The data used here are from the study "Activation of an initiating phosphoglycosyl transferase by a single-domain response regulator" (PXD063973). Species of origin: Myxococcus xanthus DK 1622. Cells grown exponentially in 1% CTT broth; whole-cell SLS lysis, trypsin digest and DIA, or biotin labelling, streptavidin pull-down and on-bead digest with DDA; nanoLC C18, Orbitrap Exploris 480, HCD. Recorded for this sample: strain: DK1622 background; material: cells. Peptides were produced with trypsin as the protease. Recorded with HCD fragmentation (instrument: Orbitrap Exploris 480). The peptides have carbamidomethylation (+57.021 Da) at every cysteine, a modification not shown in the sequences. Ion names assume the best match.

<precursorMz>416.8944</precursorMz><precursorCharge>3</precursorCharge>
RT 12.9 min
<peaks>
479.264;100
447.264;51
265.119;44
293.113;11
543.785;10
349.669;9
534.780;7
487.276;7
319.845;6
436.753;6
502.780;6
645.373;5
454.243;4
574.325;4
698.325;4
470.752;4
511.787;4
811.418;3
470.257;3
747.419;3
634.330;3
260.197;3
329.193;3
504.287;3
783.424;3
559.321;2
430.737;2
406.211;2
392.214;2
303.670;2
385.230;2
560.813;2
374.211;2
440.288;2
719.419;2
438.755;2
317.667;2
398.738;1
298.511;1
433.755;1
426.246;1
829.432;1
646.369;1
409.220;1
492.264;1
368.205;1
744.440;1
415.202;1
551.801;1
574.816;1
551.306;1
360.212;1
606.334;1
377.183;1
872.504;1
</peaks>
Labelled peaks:
329.193	y3
374.211	y11^3
377.183	b4
436.753	y9^2
487.276	y10^2
551.801	y11-H2O^2
560.813	y11^2
645.373	y6
744.440	y7
872.504	y9
Peptide matches:
1) GAFTGAVTSKPGR, probability 90%
Modifications: none | Precursor error: -0.7 ppm | Share of listed intensity explained: 8% | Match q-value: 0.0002 | Protein match: Sigma-54 dependent DNA-binding response regulator (MXAN_3555, Q1D6H5) | Taxon: Myxococcus xanthus | Precursor neutral mass: 1247.661 Da | Residues the ladder does not order: G1-A2, G5-A6, T8-K10, P11-R13